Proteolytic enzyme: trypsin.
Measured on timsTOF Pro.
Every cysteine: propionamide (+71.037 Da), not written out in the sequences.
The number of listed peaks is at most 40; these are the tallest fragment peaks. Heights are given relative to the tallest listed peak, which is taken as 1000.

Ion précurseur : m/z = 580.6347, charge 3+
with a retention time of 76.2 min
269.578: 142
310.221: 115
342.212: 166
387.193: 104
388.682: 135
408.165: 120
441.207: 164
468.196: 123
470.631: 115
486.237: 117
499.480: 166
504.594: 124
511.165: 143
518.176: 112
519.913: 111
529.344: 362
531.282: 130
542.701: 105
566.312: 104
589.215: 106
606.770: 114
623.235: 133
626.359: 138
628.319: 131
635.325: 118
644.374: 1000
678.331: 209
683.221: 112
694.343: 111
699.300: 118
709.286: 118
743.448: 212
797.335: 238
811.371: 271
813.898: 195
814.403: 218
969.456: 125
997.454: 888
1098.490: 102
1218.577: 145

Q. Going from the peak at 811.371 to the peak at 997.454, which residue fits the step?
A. The gap equals 186.083 and corresponds to tryptophan (W), which has a residue mass of 186.079.

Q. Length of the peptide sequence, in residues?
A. 15 residues long.

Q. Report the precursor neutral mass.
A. 1738.882 Da. Working: subtract the proton mass 1.00728 from the m/z, then multiply by 3.

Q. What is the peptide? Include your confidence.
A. LSLAHCDWVDGLALR (99%)

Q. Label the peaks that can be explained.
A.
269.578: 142 ?
310.221: 115 ?
342.212: 166 y3-NH3
387.193: 104 ?
388.682: 135 ?
408.165: 120 ?
441.207: 164 ?
468.196: 123 ?
470.631: 115 ?
486.237: 117 ?
499.480: 166 ?
504.594: 124 ?
511.165: 143 ?
518.176: 112 ?
519.913: 111 ?
529.344: 362 y5
531.282: 130 ?
542.701: 105 ?
566.312: 104 ?
589.215: 106 ?
606.770: 114 ?
623.235: 133 ?
626.359: 138 y6-H2O
628.319: 131 ?
635.325: 118 ?
644.374: 1000 y6
678.331: 209 y11++
683.221: 112 ?
694.343: 111 ?
699.300: 118 ?
709.286: 118 ?
743.448: 212 y7
797.335: 238 ?
811.371: 271 b7
813.898: 195 y14++
814.403: 218 y14++ 13C
969.456: 125 a8
997.454: 888 b8
1098.490: 102 ?
1218.577: 145 y10

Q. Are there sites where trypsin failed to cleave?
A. No site was missed.

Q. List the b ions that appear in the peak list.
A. b7 and b8.